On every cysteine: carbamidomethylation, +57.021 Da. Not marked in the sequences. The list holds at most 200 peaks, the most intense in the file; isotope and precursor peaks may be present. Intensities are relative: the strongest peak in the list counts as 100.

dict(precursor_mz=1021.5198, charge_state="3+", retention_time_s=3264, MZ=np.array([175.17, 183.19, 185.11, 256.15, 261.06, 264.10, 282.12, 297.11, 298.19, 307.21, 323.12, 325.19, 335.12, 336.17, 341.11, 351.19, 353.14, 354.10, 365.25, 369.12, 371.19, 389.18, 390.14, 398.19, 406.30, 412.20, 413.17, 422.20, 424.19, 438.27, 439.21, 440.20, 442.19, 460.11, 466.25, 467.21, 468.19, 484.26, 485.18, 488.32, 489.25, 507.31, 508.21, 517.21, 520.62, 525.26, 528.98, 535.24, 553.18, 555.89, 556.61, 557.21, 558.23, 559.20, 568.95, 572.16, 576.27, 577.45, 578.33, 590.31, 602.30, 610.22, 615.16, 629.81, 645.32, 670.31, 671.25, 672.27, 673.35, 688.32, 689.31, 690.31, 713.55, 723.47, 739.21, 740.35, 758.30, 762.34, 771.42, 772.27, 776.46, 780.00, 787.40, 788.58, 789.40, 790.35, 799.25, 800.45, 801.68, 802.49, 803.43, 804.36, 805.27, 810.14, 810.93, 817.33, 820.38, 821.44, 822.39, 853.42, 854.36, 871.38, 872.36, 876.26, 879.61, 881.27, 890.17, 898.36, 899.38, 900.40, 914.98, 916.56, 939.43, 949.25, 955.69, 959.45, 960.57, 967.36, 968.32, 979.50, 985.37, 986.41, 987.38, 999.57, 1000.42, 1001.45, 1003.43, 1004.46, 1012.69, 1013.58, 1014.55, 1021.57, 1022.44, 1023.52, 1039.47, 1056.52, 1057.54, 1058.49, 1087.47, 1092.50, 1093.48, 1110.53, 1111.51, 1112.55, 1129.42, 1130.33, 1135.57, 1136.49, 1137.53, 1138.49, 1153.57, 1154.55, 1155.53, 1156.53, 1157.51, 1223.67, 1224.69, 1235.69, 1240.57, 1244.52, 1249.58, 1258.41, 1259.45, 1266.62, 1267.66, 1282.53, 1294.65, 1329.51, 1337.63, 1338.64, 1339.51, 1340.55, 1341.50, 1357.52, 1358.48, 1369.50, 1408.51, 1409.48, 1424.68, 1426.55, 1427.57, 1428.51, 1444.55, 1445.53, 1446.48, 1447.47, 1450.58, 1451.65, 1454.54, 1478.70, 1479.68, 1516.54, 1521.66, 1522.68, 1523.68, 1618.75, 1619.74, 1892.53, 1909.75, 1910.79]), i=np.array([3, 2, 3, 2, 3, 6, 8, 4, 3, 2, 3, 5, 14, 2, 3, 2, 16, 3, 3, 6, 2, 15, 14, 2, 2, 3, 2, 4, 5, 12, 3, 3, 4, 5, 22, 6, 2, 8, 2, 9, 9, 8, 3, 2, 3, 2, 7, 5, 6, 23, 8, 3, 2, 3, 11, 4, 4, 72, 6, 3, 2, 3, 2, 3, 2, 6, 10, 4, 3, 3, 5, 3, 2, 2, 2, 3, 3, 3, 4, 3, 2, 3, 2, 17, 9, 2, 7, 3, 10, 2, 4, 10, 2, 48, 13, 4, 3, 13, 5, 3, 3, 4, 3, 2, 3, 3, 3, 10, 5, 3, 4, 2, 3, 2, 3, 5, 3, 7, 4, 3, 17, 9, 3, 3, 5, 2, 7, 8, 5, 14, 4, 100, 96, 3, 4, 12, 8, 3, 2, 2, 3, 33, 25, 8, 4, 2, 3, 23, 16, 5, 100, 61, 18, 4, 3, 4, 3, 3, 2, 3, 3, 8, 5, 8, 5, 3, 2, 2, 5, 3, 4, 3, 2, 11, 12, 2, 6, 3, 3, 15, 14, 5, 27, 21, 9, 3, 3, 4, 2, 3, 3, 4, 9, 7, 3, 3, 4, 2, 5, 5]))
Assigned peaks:
m/z 175.17: y1+
m/z 488.32: y4+
m/z 645.32: y5+
m/z 959.45: y9+
m/z 1056.52: y10+
m/z 1153.57: y11+
m/z 577.45: y11++
m/z 1266.62: y12+
m/z 1521.66: y15+
m/z 810.14: y16++
m/z 460.11: b5+
m/z 557.21: b6+
m/z 871.38: b9+
m/z 1000.42: b10+
m/z 1129.42: b11+
m/z 1258.41: b12+
m/z 1357.52: b13+
m/z 1444.55: b14+
m/z 1136.49: y11-NH3+
m/z 1426.55: b14-H2O+
m/z 960.57: y9+ 13C
m/z 1001.45: b10+ 13C
m/z 1057.54: y10+ 13C
m/z 1130.33: b11+ 13C
m/z 1154.55: y11+ 13C
m/z 1259.45: b12+ 13C
m/z 1267.66: y12+ 13C
m/z 1427.57: b14-H2O+ 13C
m/z 1445.53: b14+ 13C
m/z 1522.68: y15+ 13C
ID: EAGTTPAKDEEEVSPPSALPPGLGSR[Deamidated]ALER
Match probability: 85%
Alternatives: none found
PTMs: citrullination on R26
Molecular formula: C130H212N36O49
Precursor mass error: +5.6 ppm
Matched intensity: 32%
Cleavages seen: 16 of 29
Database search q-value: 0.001
Measured neutral mass: 3061.538 Da
Order not shown by the fragments: E1-T5, A7-D9, P16-A18, G22-S25, A27-E29

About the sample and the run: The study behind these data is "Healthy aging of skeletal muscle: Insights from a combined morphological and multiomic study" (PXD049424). The sample analysed here came from Homo sapiens. The sample: material: skeletal muscle biopsy; clinical group: healthy (no neuromuscular disorder); extract: whole tissue protein lysate, tryptic digest. Protein cleavage by trypsin. Fragmentation by HCD; spectra measured on Orbitrap Fusion Lumos. Fragment m/z values are accurate only to about 0.5.